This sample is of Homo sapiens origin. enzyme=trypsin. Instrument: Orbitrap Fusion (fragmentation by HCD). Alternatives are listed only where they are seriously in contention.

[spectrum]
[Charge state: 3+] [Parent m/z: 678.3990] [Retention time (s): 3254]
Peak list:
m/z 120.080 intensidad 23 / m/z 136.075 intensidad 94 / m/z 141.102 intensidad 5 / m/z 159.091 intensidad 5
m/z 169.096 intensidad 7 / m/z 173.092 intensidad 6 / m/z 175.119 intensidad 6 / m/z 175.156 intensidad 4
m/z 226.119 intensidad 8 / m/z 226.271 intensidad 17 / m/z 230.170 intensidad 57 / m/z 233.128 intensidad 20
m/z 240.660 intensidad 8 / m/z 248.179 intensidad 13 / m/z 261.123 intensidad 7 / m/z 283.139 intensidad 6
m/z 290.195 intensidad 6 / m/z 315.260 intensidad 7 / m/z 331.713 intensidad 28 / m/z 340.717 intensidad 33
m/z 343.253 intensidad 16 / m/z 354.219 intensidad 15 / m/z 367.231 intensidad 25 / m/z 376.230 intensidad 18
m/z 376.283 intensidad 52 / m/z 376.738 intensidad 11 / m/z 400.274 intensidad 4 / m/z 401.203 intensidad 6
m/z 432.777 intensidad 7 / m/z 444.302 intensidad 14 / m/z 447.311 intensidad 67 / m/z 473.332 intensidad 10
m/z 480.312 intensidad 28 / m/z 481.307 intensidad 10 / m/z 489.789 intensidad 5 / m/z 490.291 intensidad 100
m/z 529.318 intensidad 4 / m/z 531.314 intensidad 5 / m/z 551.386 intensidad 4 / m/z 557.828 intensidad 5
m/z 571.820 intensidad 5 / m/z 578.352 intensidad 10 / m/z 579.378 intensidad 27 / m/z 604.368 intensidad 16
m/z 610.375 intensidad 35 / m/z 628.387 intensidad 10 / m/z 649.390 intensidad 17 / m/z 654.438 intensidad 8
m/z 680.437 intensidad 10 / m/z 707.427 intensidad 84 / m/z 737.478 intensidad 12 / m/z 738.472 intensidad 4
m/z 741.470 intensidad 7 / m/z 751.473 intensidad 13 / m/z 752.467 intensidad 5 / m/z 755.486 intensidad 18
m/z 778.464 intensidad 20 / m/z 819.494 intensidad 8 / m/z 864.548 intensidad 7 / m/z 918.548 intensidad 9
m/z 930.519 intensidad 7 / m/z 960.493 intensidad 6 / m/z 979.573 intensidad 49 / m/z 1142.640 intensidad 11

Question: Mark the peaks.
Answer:
immonium Y	136.08
internal AP-28	141.10
internal AP	169.10
internal TA	173.09
whole tag	230.17
internal PY-28	233.13
b2^2	240.66
internal PY	261.12
b3^2	290.20
a1	315.26
b4-18^2	331.71
b4^2	340.72
b1	343.25
y4^2	354.22
b5-18^2	367.23
internal TALD	401.20
b6^2	432.78
y2	447.31
b2	480.31
b7^2	490.29
a3	551.39
b8^2	571.82
b3	579.38
y3	610.38
y4	707.43
y5	778.46
b6	864.55
b7	979.57
b8	1142.64

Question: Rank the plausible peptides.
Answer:
1. (+229.16)-LHVTALDYLAPYAK(+229.16) (prob. 99%)

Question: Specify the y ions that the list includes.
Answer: y2, y3, y4 and y5.